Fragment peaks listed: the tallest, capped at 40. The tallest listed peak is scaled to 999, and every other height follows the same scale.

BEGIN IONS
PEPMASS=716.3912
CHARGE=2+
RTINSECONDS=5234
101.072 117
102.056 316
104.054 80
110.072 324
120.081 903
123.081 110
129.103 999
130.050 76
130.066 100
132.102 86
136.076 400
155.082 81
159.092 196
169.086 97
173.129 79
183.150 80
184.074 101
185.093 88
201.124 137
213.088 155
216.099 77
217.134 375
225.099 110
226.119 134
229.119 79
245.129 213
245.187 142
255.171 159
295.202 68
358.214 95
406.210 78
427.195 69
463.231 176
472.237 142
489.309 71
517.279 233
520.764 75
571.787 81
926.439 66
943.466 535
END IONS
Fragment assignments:
120.081	imm. F
132.102	y1
245.187	y2
358.214	internal-PFL
427.195	internal-PNTN
489.309	y4
517.279	b6
926.439	b10-17
943.466	b10
Suggested sequence: PPGPPAPNTNPFLL
Estimated confidence: probable
Runners-up: none found
PTMs: none
Chemical formula: C68H102N16O18
Theoretical neutral mass: 1430.7558 Da
Precursor mass error: +8.4 ppm
Matched intensity: 29%
Bond coverage: 4 of 13
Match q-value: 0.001
Protein: Epsin-1 (Epn1, Q80VP1)
Protein positions: 562-575
Species: Mus musculus
Precursor neutral mass: 1430.768 Da

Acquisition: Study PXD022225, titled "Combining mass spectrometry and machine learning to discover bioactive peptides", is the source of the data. Biological source: Mus musculus. Sample conditions: material: brain; strain: C57BL/KS; genotype: Lepr db/+; health: lean control; time: age 15 weeks. The analysis was done without digesting the sample with a protease. These are HCD spectra.